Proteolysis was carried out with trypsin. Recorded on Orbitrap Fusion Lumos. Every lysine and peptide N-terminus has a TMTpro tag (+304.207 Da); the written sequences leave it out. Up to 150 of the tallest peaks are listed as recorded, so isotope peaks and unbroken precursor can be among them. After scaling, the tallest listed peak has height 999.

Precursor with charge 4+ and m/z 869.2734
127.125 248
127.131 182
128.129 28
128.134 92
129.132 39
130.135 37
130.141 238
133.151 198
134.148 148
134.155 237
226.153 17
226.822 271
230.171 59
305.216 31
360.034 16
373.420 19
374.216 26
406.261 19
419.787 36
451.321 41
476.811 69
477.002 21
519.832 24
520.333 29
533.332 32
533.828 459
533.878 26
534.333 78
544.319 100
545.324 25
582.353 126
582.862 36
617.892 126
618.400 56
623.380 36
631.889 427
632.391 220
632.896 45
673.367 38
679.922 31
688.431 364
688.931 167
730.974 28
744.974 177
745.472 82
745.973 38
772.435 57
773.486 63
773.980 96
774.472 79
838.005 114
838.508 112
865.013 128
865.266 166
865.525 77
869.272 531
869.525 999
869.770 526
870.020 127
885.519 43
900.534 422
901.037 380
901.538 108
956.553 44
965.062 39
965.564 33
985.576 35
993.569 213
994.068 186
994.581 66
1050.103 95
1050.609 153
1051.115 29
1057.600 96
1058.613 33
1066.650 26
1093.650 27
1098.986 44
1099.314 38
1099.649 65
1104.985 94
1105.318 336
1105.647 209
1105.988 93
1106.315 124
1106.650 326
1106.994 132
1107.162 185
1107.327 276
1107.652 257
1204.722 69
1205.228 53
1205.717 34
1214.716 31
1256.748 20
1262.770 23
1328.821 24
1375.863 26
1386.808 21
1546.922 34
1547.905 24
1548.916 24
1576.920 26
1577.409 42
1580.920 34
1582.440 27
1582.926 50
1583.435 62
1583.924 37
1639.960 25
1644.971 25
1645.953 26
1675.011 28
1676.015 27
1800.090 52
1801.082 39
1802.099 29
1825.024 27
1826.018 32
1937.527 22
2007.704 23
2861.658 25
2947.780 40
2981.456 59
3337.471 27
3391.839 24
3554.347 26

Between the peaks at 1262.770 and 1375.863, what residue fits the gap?
gap=113.093; residue=leucine or isoleucine (L/I); residue mass=113.084

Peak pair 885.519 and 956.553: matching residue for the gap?
The gap comes to 71.034. The residue that fits is alanine (A), residue mass 71.037.

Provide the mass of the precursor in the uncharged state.
The calculation (m/z − 1.00728) × 4 returns 3473.064 Da.

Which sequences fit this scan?
TKNNPVLIGEPGVGKTAIVEGLAQR [near certain]

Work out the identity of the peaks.
ion	m/z
reporter	127.125
reporter	127.131
reporter	128.129
reporter	128.134
reporter	129.132
reporter	130.135
reporter	130.141
reporter	133.151
reporter	134.148
reporter	134.155
cleaved tag	305.216
y3	374.216
b1	406.261
b2++	419.787
b3++	476.811
b4++	533.828
b4++ iso1	534.333
y5	544.319
y5 iso1	545.324
b5++	582.353
b6-NH3++	623.380
b6++	631.889
b6++ iso1	632.391
b6++ iso2	632.896
y6	673.367
b7-NH3++	679.922
b7++	688.431
b7++ iso1	688.931
b8++	744.974
b8++ iso1	745.472
b8++ iso2	745.973
y7	772.435
b9++	773.486
y12++	773.980
b10++	838.005
b10++ iso1	838.508
p-NH3++++	865.013
p-NH3++++ iso1	865.266
p++++	869.272
p++++ iso1	869.525
p++++ iso2	869.770
p++++ iso3	870.020
y8	885.519
y15++	900.534
y15++ iso1	901.037
y15++ iso2	901.538
y9	956.553
y16++	965.062
y16++ iso1	965.564
y17++	993.569
y17++ iso1	994.068
y18++	1050.103
y18++ iso1	1050.609
y18++ iso2	1051.115
y10	1057.600
y10 iso1	1058.613
b4	1066.650
y19++	1106.650
y21++	1204.722
y21++ iso1	1205.228
b6	1262.770
b7	1375.863
y12	1546.922
b10	1675.011
b10 iso1	1676.015
y15	1800.090
y15 iso1	1801.082
y15 iso2	1802.099

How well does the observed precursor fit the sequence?
Calc. m/z 869.2711, error +2.7 ppm.

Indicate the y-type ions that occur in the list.
y3, y5, y6, y7, y8, y9, y10, y12, y15, y16, y17, y18, y19 and y21.

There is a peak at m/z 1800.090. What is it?
Assignment for m/z 1800.090: y15, i.e. the last 15 residues (PGVGKTAIVEGLAQR), charge 1+.

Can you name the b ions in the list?
b1, b2, b3, b4, b5, b6, b7, b8, b9 and b10.